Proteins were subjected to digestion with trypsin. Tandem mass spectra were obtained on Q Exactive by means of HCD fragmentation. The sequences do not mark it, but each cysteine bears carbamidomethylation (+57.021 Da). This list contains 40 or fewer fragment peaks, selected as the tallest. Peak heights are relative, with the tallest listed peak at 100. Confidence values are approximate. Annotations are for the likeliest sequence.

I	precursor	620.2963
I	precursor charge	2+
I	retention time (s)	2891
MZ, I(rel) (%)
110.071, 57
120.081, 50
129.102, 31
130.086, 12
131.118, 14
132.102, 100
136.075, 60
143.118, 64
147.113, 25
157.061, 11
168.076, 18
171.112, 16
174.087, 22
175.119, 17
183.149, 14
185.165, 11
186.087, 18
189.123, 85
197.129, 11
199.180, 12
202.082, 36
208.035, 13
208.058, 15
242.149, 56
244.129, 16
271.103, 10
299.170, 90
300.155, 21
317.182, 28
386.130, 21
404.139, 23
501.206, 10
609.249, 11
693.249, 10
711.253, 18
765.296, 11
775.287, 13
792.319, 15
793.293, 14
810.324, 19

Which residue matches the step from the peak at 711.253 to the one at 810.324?
The distance between the peaks is 99.071, which fits the residue mass of valine (V), 99.068.

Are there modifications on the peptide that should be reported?
None to report.

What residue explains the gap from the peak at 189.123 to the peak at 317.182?
Observed difference: 128.059. Matching residue: glutamine (Q). Residue mass: 128.059.

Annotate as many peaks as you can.
y1	132.102
y3-H2O	299.170
y2	189.123
Imm-Y	136.075
internal-IQ	242.149
b2	202.082
y3	317.182
b4	404.139
a2	174.087
b4-H2O	386.130
y3-NH3	300.155
b8	810.324
internal-QG	186.087
b7	711.253
y2-H2O	171.112
internal-SGV	244.129
b8-H2O	792.319
b8-NH3	793.293
b7-H2O	693.249
b3-H2O	271.103

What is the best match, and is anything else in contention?
#1 NSSDYSGVIQGL | near certain